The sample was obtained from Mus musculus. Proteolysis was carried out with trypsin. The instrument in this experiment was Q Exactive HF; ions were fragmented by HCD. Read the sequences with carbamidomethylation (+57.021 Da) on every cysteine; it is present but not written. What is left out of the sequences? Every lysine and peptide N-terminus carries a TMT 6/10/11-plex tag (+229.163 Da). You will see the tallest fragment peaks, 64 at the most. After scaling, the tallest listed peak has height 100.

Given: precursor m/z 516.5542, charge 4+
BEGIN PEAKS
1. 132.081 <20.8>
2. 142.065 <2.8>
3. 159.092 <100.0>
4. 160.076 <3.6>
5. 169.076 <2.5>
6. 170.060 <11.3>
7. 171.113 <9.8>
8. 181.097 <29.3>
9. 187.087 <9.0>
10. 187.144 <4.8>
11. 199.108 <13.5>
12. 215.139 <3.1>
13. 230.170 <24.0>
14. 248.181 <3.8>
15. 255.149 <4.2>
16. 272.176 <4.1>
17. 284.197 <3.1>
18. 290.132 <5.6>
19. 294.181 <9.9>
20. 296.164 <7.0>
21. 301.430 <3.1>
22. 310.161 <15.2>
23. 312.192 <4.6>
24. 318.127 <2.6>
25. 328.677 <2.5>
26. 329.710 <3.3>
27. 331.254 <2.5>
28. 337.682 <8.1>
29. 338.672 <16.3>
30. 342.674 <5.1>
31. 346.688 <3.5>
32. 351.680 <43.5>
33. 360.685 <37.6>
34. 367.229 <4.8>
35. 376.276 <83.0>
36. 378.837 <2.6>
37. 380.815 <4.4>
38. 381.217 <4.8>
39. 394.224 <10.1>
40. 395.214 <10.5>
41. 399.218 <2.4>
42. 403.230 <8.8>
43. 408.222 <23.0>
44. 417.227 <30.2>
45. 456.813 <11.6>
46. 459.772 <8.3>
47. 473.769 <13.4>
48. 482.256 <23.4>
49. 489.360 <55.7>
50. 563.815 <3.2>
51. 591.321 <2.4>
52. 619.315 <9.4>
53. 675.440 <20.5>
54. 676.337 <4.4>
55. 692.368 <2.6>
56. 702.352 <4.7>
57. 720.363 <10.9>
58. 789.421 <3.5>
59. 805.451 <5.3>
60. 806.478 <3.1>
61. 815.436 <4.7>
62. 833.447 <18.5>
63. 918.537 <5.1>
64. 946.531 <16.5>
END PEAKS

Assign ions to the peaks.
y1 376.28, y2 489.36, y3 675.44, y4 806.48, b1 367.23, b2 482.26, b3 619.32, b3²⁺ 310.16, b4 720.36, b4²⁺ 360.69, b5 833.45, b5²⁺ 417.23, b6 946.53, b6²⁺ 473.77, y3-NH3²⁺ 329.71, b4-H2O 702.35, b4-H2O²⁺ 351.68, b5-H2O 815.44, b5-H2O²⁺ 408.22, b8-H2O²⁺ 563.82, a3 591.32, a4 692.37, a5 805.45, a6 918.54, internal-PT-CO 171.11, internal-PT-H2O 181.10, internal-TL-CO 187.14, internal-PT 199.11, internal-TL 215.14, internal-MW-CO 290.13, internal-IPT-H2O 294.18, internal-IPT 312.19, internal-MW 318.13, immonium W 159.09, whole tag 230.17

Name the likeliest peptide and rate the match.
1) HDHTLIPTIMWLK - 0.99

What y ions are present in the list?
y1, y2, y3 and y4.